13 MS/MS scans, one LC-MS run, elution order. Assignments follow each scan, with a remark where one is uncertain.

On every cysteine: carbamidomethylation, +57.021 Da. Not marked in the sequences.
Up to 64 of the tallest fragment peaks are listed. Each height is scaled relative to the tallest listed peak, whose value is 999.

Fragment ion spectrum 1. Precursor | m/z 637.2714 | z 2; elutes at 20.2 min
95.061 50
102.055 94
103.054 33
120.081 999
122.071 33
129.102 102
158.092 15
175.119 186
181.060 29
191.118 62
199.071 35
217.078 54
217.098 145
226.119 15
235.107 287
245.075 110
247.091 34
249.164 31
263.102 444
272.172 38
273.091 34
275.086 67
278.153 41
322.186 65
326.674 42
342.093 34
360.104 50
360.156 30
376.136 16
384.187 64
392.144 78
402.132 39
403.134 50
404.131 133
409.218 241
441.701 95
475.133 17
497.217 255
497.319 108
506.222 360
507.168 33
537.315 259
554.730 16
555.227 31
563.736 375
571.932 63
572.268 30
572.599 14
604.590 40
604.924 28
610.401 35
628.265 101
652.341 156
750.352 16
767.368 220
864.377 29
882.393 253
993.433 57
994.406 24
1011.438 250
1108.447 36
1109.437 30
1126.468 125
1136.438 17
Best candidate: FDEDDDKSFR
P(correct): 99%
Intensity explained: 79% | Organism: Homo sapiens | Residues the ladder does not order: none
Labelled peaks:
- 102.055: Imm-E
- 120.081: Imm-F
- 158.092: y1-NH3
- 175.119: y1
- 235.107: a2
- 245.075: int DE
- 263.102: b2
- 322.186: y2
- 326.674: y5(2+)
- 342.093: int DED-H2O
- 360.104: int DED
- 384.187: y6(2+)
- 392.144: b3
- 409.218: y3
- 441.701: y7(2+)
- 475.133: int DEDD
- 497.217: y8-H2O(2+)
- 506.222: y8(2+)
- 507.168: b4
- 537.315: y4
- 554.730: y9-H2O(2+)
- 555.227: y9-NH3(2+)
- 563.736: y9(2+)
- 628.265: parent-H2O(2+)
- 652.341: y5
- 767.368: y6
- 864.377: y7-H2O
- 882.393: y7
- 993.433: y8-H2O
- 994.406: y8-NH3
- 1011.438: y8
- 1108.447: y9-H2O
- 1109.437: y9-NH3
- 1126.468: y9

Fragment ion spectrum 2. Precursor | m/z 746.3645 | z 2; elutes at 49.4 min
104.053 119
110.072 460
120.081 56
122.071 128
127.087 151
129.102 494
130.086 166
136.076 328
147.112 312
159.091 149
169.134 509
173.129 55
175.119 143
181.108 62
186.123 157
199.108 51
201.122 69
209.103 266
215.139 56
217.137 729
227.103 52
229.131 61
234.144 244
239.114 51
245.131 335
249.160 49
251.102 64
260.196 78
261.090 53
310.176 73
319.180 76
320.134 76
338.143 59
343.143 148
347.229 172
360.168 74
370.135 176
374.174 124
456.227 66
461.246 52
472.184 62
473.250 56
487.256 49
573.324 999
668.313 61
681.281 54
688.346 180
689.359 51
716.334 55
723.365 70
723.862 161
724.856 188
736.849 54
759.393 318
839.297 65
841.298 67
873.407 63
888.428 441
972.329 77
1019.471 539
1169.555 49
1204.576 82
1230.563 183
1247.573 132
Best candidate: [Carbamyl]-IMGKMEADPELSK
P(correct): 90%
Not ruled out: IMGK[Carbamyl]MEADPELSK, probability 10%
Intensity explained: 44% | Organism: Homo sapiens | Residues the ladder does not order: G3-K4, P9-E10
Labelled peaks, taking the likeliest candidate:
- 104.053: Imm-M
- 129.102: a1
- 130.086: y1-NH3
- 147.112: y1
- 173.129: int LS-CO
- 186.123: int GK
- 199.108: int PE-CO
- 201.122: int LS
- 227.103: int PE
- 234.144: y2
- 261.090: int ME
- 347.229: y3
- 456.227: b4-NH3
- 473.250: b4
- 573.324: y5
- 668.313: y12(2+)
- 688.346: y6
- 759.393: y7
- 888.428: y8
- 1019.471: y9
- 1204.576: y11

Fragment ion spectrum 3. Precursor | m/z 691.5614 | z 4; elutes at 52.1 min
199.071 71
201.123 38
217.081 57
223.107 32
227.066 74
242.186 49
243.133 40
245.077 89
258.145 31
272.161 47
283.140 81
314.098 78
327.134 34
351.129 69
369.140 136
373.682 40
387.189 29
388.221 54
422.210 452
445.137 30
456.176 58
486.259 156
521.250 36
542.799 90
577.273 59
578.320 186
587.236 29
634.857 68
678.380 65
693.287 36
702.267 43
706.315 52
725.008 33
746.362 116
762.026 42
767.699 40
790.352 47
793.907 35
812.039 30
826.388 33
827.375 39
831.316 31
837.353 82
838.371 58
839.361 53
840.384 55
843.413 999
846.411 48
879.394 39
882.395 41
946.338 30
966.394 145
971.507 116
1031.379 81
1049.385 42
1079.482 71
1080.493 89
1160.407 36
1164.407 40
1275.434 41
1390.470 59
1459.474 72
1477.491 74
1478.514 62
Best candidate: EDSMEDRGEEDDSLAIKPPQQMSR
P(correct): 90%
Intensity explained: 64% | Residues the ladder does not order: E1-D2, S3-M4, E5-E9, E10-D12, P19-Q20, Q21-R24
Labelled peaks:
- 201.123: int SL
- 217.081: a2
- 227.066: b2-H2O
- 242.186: int IK
- 245.077: b2
- 272.161: int SLA
- 314.098: b3-H2O
- 373.682: y6(2+)
- 387.189: int DSLA
- 422.210: y7(2+)
- 445.137: b4-H2O
- 486.259: y8(2+)
- 521.250: y4
- 542.799: y9(2+)
- 578.320: y10(2+)
- 634.857: y11(2+)
- 678.380: y12(2+)
- 746.362: y6
- 767.699: y20(3+)
- 826.388: y7-NH3
- 831.316: b15-H2O(2+)
- 840.384: y22(3+)
- 843.413: y7
- 971.507: y8
- 1031.379: b9-H2O
- 1049.385: b9
- 1160.407: b10-H2O
- 1275.434: b11-H2O
- 1390.470: b12-H2O
- 1477.491: b13-H2O

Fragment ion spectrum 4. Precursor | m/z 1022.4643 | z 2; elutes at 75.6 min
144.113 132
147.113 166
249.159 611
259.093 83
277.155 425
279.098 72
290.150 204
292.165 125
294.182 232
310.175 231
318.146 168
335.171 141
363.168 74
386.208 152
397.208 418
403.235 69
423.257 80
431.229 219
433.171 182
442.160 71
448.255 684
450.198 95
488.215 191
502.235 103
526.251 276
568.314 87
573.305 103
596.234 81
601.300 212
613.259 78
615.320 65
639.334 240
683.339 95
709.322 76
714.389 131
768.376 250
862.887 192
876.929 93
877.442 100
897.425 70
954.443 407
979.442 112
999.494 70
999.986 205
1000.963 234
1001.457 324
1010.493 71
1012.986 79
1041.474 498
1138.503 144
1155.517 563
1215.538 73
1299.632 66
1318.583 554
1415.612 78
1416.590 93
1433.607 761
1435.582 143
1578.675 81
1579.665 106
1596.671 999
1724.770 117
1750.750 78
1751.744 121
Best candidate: [Carbamyl]-LYKYDYNSGEELESYK
P(correct): 99%
Intensity explained: 56% | Organism: Homo sapiens | Residues the ladder does not order: L1-Y2
Labelled peaks:
- 147.113: y1
- 259.093: int EE
- 279.098: int YD
- 292.165: a2
- 310.175: y2
- 397.208: y3
- 431.229: b3-NH3
- 442.160: int YDY
- 448.255: b3
- 526.251: y4
- 639.334: y5
- 709.322: b5-NH3
- 768.376: y6
- 862.887: y14(2+)
- 897.425: y7
- 954.443: y8
- 1041.474: y9
- 1155.517: y10
- 1318.583: y11
- 1416.590: y12-NH3
- 1433.607: y12
- 1578.675: y13-H2O
- 1579.665: y13-H2O M+1
- 1596.671: y13
- 1724.770: y14

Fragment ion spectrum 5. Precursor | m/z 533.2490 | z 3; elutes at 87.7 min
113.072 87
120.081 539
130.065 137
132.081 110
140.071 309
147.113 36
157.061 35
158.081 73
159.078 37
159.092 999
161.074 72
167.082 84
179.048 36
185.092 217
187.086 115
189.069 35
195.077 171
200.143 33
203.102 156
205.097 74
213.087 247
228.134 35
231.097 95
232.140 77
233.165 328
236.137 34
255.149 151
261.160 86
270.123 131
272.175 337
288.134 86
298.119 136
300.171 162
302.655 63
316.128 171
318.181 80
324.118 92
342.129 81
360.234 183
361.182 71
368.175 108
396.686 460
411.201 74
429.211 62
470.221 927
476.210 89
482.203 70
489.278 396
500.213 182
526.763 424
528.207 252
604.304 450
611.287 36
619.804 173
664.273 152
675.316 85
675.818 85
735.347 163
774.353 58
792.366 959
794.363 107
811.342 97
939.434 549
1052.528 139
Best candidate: ETEWLFGMDEGRK
P(correct): 99%
Intensity explained: 78% | Organism: Homo sapiens | Residues the ladder does not order: E1-T2, G11-R12
Labelled peaks:
- 120.081: Imm-F
- 147.113: y1
- 159.092: Imm-W
- 161.074: int GM-CO
- 189.069: int GM
- 203.102: a2
- 205.097: int FG
- 213.087: b2-H2O
- 231.097: b2
- 233.165: int LF-CO
- 236.137: y4-H2O(2+)
- 261.160: int LF
- 272.175: int WL-CO
- 288.134: int EW-CO
- 298.119: int EW-H2O
- 300.171: int WL
- 302.655: y5(2+)
- 316.128: int EW
- 318.181: int LFG
- 342.129: b3-H2O
- 360.234: y3
- 368.175: y6(2+)
- 396.686: y7(2+)
- 411.201: int EWL-H2O
- 429.211: int EWL
- 470.221: y8(2+)
- 489.278: y4
- 526.763: y9(2+)
- 528.207: b4-H2O
- 604.304: y5
- 611.287: y10-NH3(2+)
- 619.804: y10(2+)
- 675.316: y11-H2O(2+)
- 675.818: y11-H2O(2+) M+1
- 735.347: y6
- 774.353: y7-H2O
- 792.366: y7
- 939.434: y8
- 1052.528: y9

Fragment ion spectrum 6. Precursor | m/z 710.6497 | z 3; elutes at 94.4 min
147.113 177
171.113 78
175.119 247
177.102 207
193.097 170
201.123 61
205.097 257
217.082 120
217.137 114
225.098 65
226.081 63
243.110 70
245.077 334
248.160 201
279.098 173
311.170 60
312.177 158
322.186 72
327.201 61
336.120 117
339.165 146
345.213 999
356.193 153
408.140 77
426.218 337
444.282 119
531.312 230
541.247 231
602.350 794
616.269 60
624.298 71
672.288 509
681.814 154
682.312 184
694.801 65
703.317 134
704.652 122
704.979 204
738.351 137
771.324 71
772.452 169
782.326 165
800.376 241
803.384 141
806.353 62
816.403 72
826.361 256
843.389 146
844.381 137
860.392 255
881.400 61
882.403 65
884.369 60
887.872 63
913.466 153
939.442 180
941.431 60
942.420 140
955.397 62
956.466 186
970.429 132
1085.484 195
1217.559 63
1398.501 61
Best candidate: [Carbamyl]-FGYDEIDNGYLKMDNHR
P(correct): 99%
Intensity explained: 33% | Organism: Homo sapiens | Residues the ladder does not order: G2-Y3, D4-E5, N8-Y10
Labelled peaks:
- 175.119: y1
- 205.097: y3-NH3(2+)
- 312.177: y2
- 336.120: int GYD
- 408.140: int YDE
- 426.218: y3
- 541.247: y4
- 624.298: y10(2+)
- 672.288: y5
- 681.814: y11(2+)
- 682.312: y11(2+) M+1
- 704.652: parent-H2O(3+)
- 704.979: parent-NH3(3+)
- 738.351: y12(2+)
- 800.376: y6
- 860.392: y14(2+)
- 913.466: y7
- 970.429: y16(2+)

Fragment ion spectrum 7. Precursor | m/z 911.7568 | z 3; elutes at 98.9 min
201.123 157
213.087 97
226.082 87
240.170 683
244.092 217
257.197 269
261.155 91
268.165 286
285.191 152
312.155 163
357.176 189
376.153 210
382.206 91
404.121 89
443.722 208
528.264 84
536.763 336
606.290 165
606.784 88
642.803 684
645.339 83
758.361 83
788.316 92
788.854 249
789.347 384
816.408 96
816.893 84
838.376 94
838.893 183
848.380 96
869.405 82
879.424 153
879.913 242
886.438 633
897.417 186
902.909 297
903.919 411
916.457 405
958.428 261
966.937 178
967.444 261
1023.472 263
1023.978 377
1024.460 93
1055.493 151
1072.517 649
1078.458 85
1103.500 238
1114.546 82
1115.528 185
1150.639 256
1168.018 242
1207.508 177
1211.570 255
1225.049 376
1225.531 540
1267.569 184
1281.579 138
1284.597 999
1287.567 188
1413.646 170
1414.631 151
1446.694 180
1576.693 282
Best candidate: [Carbamyl]-KLNECLQEVYEPDWPGRDEANK
P(correct): 99%
Intensity explained: 58% | Organism: Homo sapiens | Residues the ladder does not order: E8-V9, P12-D13, P15-A20, N21-K22
Labelled peaks:
- 213.087: int PD
- 226.082: int NE-H2O
- 244.092: int NE
- 257.197: a2
- 261.155: y2
- 268.165: b2-NH3
- 285.191: b2
- 357.176: int LNE
- 382.206: b3-NH3
- 404.121: int NEC
- 443.722: y8(2+)
- 536.763: y9(2+)
- 642.803: y11(2+)
- 788.854: y13(2+)
- 869.405: y8-NH3
- 886.438: y8
- 902.909: y15(2+)
- 958.428: y16-NH3(2+)
- 966.937: y16(2+)
- 967.444: y16(2+) M+1
- 1023.472: y17(2+)
- 1023.978: y17(2+) M+1
- 1055.493: y9-NH3
- 1072.517: y9
- 1103.500: y18(2+)
- 1168.018: y19(2+)
- 1225.049: y20(2+)
- 1267.569: y11-NH3
- 1281.579: y21(2+)
- 1284.597: y11
- 1413.646: y12
- 1576.693: y13

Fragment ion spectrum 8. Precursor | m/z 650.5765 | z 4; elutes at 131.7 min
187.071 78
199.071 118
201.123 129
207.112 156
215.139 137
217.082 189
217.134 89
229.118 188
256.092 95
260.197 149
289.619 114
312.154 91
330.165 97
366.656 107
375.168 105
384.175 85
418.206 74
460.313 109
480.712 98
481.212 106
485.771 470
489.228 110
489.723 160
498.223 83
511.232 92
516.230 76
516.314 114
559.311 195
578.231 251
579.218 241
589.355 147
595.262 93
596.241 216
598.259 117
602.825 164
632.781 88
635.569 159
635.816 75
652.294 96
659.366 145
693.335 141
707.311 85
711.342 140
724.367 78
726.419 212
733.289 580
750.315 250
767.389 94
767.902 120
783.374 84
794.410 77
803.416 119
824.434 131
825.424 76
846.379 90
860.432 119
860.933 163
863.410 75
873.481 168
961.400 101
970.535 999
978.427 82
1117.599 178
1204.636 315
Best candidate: [Carbamyl]-QSQHDKIDASELSFPFHESILK
P(correct): 65%
Not ruled out: QSQHDK[Carbamyl]IDASELSFPFHESILK, probability 30%
Organism: Homo sapiens
Labelled peaks, taking the likeliest candidate:
- 187.071: int DA
- 199.071: int SE-H2O
- 201.123: int LS
- 217.082: int SE
- 229.118: int ID
- 260.197: y2
- 312.154: int SEL-H2O
- 330.165: int SEL
- 375.168: b6-H2O(2+)
- 384.175: b6(2+)
- 460.313: y4
- 485.771: y8(2+)
- 489.228: b8-H2O(2+)
- 489.723: b8-NH3(2+)
- 511.232: int PFHE
- 559.311: y9(2+)
- 589.355: y5
- 598.259: int PFHES
- 602.825: y10(2+)
- 632.781: b11-H2O(2+)
- 659.366: y11(2+)
- 711.342: int PFHESI
- 726.419: y6
- 750.315: b6-NH3
- 794.410: y14-NH3(2+)
- 860.432: y15(2+)
- 860.933: y15(2+) M+1
- 863.410: b7-NH3
- 873.481: y7
- 970.535: y8
- 978.427: b8-NH3
- 1117.599: y9
- 1204.636: y10

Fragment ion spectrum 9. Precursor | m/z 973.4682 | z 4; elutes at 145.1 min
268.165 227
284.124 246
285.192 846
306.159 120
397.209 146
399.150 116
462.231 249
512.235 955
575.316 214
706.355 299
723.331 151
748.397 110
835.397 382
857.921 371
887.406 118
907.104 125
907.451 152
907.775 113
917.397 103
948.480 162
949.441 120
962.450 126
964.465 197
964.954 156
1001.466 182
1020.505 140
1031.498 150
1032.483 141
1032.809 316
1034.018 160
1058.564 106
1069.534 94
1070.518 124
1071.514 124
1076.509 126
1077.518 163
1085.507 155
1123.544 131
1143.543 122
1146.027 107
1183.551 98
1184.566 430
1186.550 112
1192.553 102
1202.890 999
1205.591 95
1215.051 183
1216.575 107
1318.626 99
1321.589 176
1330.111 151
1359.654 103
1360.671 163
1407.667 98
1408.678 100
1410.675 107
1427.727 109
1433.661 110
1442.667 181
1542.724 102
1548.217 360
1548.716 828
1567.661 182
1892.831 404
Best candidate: [Carbamyl]-LKPGEIDPNPETKPARPDPIDMDEDELEMLSEAR
P(correct): 90%
Intensity explained: 60% | Organism: Homo sapiens | Residues the ladder does not order: L1-K2, P3-D7, P8-N9, P10-K13, P14-D18, P19-D21, M22-D23, S31-R34
Labelled peaks:
- 268.165: b2-NH3
- 284.124: int PGE
- 285.192: b2
- 397.209: int PGEI
- 462.231: y4
- 512.235: int PGEID
- 575.316: y5
- 706.355: y6
- 835.397: y7
- 948.480: y8
- 1032.483: y27(3+)
- 1032.809: y27(3+) M+1
- 1077.518: y9
- 1192.553: y10
- 1202.890: y32(3+)
- 1215.051: y21(2+)
- 1216.575: b11-NH3
- 1321.589: y11
- 1407.667: b25(2+)
- 1433.661: y25-H2O(2+)
- 1442.667: y25(2+)
- 1548.217: y27(2+)
- 1548.716: y27(2+) M+1
- 1567.661: y13
- 1892.831: y16

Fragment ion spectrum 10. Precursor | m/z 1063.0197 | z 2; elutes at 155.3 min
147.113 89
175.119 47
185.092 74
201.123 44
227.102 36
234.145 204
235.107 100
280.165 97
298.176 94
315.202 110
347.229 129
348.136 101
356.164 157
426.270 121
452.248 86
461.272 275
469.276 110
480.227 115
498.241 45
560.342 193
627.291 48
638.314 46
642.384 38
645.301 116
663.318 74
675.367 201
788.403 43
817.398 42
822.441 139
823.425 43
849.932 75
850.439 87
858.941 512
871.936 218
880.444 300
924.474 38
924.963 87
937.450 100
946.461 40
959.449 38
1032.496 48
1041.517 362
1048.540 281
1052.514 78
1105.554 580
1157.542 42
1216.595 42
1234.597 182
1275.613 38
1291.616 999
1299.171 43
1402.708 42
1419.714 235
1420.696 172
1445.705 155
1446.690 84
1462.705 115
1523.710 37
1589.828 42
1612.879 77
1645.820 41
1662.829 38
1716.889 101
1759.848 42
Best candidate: FSMPSLK[Carbamyl]GEGPEFDVNLSK
P(correct): 75%
Not ruled out: [Carbamyl]-FSMPSLKGEGPEFDVNLSK, probability 20%
Organism: Homo sapiens
Labelled peaks, taking the likeliest candidate:
- 147.113: y1
- 185.092: int PS
- 201.123: int SL
- 227.102: int PE
- 234.145: y2
- 235.107: b2
- 280.165: int PSL-H2O
- 298.176: int PSL
- 347.229: y3
- 348.136: b3-H2O
- 461.272: y4
- 469.276: int PSLK[Carbamyl]
- 560.342: y5
- 645.301: b6-H2O
- 663.318: b6
- 675.367: y6
- 788.403: y14(2+)
- 817.398: b7-NH3
- 822.441: y7
- 871.936: y16-NH3(2+)
- 880.444: y16(2+)
- 937.450: b17-H2O(2+)
- 1048.540: y9
- 1105.554: y10
- 1216.595: y11-H2O
- 1234.597: y11
- 1291.616: y12
- 1445.705: y13-NH3
- 1462.705: y13
- 1645.820: y15-NH3
- 1662.829: y15

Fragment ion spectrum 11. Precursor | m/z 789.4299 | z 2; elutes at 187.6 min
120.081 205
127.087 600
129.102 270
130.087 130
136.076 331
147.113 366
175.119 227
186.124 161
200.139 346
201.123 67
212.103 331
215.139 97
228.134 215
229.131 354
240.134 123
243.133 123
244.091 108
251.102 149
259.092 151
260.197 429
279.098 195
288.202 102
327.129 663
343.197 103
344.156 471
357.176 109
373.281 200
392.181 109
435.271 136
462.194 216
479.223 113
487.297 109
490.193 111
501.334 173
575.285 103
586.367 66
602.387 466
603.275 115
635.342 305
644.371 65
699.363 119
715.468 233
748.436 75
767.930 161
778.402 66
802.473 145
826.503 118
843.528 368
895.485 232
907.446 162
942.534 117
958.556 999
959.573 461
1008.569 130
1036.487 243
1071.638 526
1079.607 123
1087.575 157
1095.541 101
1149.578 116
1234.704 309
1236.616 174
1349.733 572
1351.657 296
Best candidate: [Carbamyl]-GKDYLDQLTQILK
P(correct): 98%
Intensity explained: 57% | Organism: Homo sapiens | Residues the ladder does not order: G1-K2
Labelled peaks:
- 129.102: y1-H2O
- 130.087: y1-NH3
- 136.076: Imm-Y
- 147.113: y1
- 212.103: b2-NH3
- 215.139: int LT
- 229.131: b2
- 244.091: int DQ
- 251.102: int DY-CO
- 260.197: y2
- 279.098: int DY
- 327.129: b3-NH3
- 343.197: int QLT
- 344.156: b3
- 357.176: int LDQ
- 373.281: y3
- 392.181: int DYL
- 490.193: b4-NH3
- 501.334: y4
- 602.387: y5
- 603.275: b5-NH3
- 715.468: y6
- 826.503: y7-NH3
- 843.528: y7
- 958.556: y8
- 1071.638: y9
- 1234.704: y10
- 1349.733: y11
Likely also present: EELEALFLPYDLK/2 at m/z 790.42, with b2 259.092, y5 635.342, y7 895.485, y8 1008.569, y9 1079.607

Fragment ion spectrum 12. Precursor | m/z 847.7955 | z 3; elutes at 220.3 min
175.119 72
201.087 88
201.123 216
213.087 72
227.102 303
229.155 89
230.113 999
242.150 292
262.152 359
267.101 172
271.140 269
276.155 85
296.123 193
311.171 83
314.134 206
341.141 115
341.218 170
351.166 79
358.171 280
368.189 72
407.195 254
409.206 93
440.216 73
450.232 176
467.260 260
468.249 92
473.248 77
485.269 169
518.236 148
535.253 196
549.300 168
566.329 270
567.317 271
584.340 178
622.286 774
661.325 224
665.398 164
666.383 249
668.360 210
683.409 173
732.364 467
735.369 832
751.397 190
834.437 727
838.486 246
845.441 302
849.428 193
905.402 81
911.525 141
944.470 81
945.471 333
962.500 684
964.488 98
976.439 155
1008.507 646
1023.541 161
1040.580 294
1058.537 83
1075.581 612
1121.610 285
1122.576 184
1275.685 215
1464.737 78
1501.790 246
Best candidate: VGNLTVVGK[Carbamyl]EPESILQVLSQMEK
P(correct): 99%
Intensity explained: 63% | Organism: Homo sapiens | Residues the ladder does not order: V1-N3, L4-T5, G8-K9, P11-E12, S13-I14, E22-K23
Labelled peaks:
- 201.123: int TV
- 227.102: int EP
- 242.150: int LQ
- 271.140: b3
- 276.155: y2
- 296.123: int PES-H2O
- 314.134: int PES
- 341.218: int LQV
- 358.171: int GK[Carbamyl]E
- 368.189: y6(2+)
- 407.195: y3
- 409.206: y7-NH3(2+)
- 467.260: b5-H2O
- 468.249: b5-NH3
- 485.269: b5
- 535.253: y4
- 566.329: b6-H2O
- 567.317: b6-NH3
- 584.340: b6
- 622.286: y5
- 665.398: b7-H2O
- 666.383: b7-NH3
- 668.360: int PESILQ
- 683.409: b7
- 735.369: y6
- 751.397: y13(2+)
- 834.437: y7
- 911.525: b9
- 945.471: y8-NH3
- 962.500: y8
- 1023.541: b10-NH3
- 1040.580: b10
- 1075.581: y9
- 1275.685: y11
- 1501.790: y13
Likely also present: DGSTATCVLAVDNILYIANLGDSR/3 at m/z 846.76, with y1 175.119, y2 262.152, y6 661.325, y7 732.364, y8 845.441, b9 905.402, b10 976.439, y9 1008.507

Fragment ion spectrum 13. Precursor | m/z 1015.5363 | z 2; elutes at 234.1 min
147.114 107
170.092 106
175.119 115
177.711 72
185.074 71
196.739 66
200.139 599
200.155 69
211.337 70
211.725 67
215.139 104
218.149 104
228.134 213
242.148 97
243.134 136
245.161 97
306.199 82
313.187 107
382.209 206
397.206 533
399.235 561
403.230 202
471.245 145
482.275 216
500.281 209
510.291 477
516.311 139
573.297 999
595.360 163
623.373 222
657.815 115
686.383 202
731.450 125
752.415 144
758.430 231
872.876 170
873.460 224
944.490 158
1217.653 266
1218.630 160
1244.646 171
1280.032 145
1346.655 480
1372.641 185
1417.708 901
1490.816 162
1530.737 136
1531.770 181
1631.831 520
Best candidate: [Carbamyl]-NIKTIAECLADELINAAK
P(correct): 85%
Not ruled out: NIK[Carbamyl]TIAECLADELINAAK, probability 15%
Intensity explained: 51% | Organism: Homo sapiens | Residues the ladder does not order: N1-K3, E7-L9, E12-L13, N15-A16
Labelled peaks, taking the likeliest candidate:
- 147.114: y1
- 200.139: y2-H2O
- 215.139: int TI
- 218.149: y2
- 228.134: int IN
- 243.134: int EL
- 382.209: b3-NH3
- 399.235: b3
- 403.230: y4
- 471.245: int DELI
- 482.275: b4-H2O
- 500.281: b4
- 516.311: y5
- 595.360: b5-H2O
- 758.430: y7
- 873.460: y8
- 944.490: y9
- 1346.655: y12
- 1417.708: y13
- 1631.831: y15

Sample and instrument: organism=Homo sapiens. Allele-specific transcription factor binding at colorectal cancer risk SNPs was mapped by DNA pulldown of nuclear extracts from colorectal cancer cell lines with reference or alternate allele oligonucleotides, followed by quantitative proteomics. The design compares the two alleles of each SNP, with rs1800734 studied in most depth across three cell lines. Sample conditions: strain: LoVo. Proteins were subjected to digestion with trypsin. Fragmentation used: HCD.